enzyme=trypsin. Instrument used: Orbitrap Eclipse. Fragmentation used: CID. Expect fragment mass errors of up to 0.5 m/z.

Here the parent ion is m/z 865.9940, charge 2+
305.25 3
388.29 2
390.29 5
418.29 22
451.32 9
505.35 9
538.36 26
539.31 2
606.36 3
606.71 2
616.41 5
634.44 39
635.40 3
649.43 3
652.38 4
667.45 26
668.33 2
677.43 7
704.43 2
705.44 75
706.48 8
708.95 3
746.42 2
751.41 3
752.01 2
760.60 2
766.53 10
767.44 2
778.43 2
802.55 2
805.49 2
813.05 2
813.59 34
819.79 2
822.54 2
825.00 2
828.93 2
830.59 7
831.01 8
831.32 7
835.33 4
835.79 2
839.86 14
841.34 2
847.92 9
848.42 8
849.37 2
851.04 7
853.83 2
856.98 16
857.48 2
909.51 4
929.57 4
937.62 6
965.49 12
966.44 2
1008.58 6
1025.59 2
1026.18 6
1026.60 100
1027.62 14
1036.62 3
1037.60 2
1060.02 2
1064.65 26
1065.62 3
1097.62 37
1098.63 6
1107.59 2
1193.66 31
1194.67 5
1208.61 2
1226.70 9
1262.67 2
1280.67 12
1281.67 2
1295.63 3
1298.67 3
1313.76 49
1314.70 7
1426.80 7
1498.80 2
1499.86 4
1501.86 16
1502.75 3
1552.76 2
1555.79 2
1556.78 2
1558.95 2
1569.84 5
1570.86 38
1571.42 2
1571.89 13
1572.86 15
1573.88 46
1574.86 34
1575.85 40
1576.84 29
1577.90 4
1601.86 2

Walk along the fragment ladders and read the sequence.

The neutral mass of the precursor (m/z 865.9940, 2+) is 1729.973 Da.

Stepping through the y ions from the C-terminus, beginning from water plus a proton (19.018):
y1 451.32: +432.30 = K(+304.21)
y2 538.36: +87.04 = S
y3 667.45: +129.09 = E
y4 766.53: +99.08 = V
y5 929.57: +163.04 = Y
y6 1026.60: +97.03 = P
y7 1097.62: +71.02 = A
y8 1226.70: +129.08 = E
y9 1313.76: +87.06 = S
Gap between the last y ion and the whole peptide (MH+): 417.22 = L/I with the terminal +304.21

b fragments, read from the N-terminus, starting with one proton (1.007):
b1 418.29: +417.28 = L/I with the terminal +304.21
b2 505.35: +87.06 = S
b3 634.44: +129.09 = E
b4 705.44: +71.00 = A
b5 802.55: +97.11 = P
b6 965.49: +162.94 = Y
b7 1064.65: +99.16 = V
b8 1193.66: +129.01 = E
b9 1280.67: +87.01 = S
Last b -> MH+ - H2O (whole peptide): 432.30 = K(+304.21)

We match the spectrum to (+304.21)-LSEAPYVESK(+304.21), calculated mass 1729.975 Da. The mass differences alone cannot distinguish L from I.

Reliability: secure
Interpreted peaks: 390.29 -> a1 | 418.29 -> b1 | 451.32 -> y1 | 505.35 -> b2 | 538.36 -> y2 | 539.31 -> y2 M+1 | 606.36 -> a3 | 616.41 -> b3-18 | 634.44 -> b3 | 635.40 -> b3 M+1 | 649.43 -> y3-18 | 667.45 -> y3 | 668.33 -> y3 M+1 | 677.43 -> a4 | 705.44 -> b4 | 706.48 -> b4 M+1 | 766.53 -> y4 | 767.44 -> y4 M+1 | 802.55 -> b5 | 856.98 -> prec-18(2+) | 929.57 -> y5 | 937.62 -> a6 | 965.49 -> b6 | 966.44 -> b6 M+1 | 1008.58 -> y6-18 | 1026.60 -> y6 | 1027.62 -> y6 M+1 | 1036.62 -> a7 | 1064.65 -> b7 | 1065.62 -> b7 M+1 | 1097.62 -> y7 | 1098.63 -> y7 M+1 | 1193.66 -> b8 | 1194.67 -> b8 M+1 | 1208.61 -> y8-18 | 1226.70 -> y8 | 1262.67 -> b9-18 | 1280.67 -> b9 | 1281.67 -> b9 M+1 | 1295.63 -> y9-18 | 1313.76 -> y9 | 1314.70 -> y9 M+1